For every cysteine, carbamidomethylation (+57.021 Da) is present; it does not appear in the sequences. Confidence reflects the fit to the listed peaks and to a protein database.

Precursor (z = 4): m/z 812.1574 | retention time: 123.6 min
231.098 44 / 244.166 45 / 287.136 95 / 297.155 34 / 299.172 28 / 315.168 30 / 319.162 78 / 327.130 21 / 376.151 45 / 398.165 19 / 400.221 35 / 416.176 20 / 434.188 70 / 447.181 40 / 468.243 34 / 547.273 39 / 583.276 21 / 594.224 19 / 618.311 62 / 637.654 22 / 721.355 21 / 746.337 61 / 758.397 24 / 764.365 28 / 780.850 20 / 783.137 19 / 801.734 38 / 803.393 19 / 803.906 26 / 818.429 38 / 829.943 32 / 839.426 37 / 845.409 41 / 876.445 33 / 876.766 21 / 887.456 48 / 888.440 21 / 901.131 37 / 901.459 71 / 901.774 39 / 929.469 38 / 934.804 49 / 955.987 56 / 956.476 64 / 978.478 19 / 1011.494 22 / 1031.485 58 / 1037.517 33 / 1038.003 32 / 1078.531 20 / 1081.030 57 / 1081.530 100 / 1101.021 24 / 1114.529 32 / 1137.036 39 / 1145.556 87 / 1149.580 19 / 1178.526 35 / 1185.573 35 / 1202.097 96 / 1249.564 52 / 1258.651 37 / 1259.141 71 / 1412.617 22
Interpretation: VNTETGQIIESYHDQTGRVEAVSIAIDDGK, probability 0.99
Formula: C137H221N39O52 | Theoretical neutral mass: 3244.5848 Da | Bond coverage: 17 of 29 | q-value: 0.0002 | Protein match: Strictosidine synthase conserved region domain-containing protein (CELE_T12G3.4, Q22437) | Protein's organism: Caenorhabditis elegans | Observed mass: 3244.600 Da | Stretches of unproven order: V1-N2, G6-Q7, Q15-V22, S23-I24, D28-K30
Annotation: 319.16 (y3) | 434.19 (y4) | 547.27 (y5) | 618.31 (y6) | 818.43 (y8) | 829.94 (y16^2) | 887.46 (y17^2) | 955.99 (y18^2) | 637.65 (y18^3) | 1037.52 (y19^2) | 1081.03 (y20^2) | 1145.56 (y21^2) | 1202.10 (y22^2) | 801.73 (y22^3) | 1258.65 (y23^2) | 839.43 (y23^3) | 901.13 (y25^3) | 934.80 (y26^3) | 1011.49 (y28^3) | 315.17 (b3) | 876.77 (b24^3) | 416.18 (y4-H2O) | 1137.04 (y21-NH3^2) | 297.16 (b3-H2O) | 231.10 (internal TE) | 287.14 (internal TGQ) | 299.17 (internal GQI) | 400.22 (internal TGQI) | 901.46 (y25^3 isotope) | 1081.53 (y20^2 isotope)

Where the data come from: Organisms in this study: Caenorhabditis elegans and Homo sapiens. Proteins were cut into peptides with trypsin. Setup: Q Exactive HF, HCD.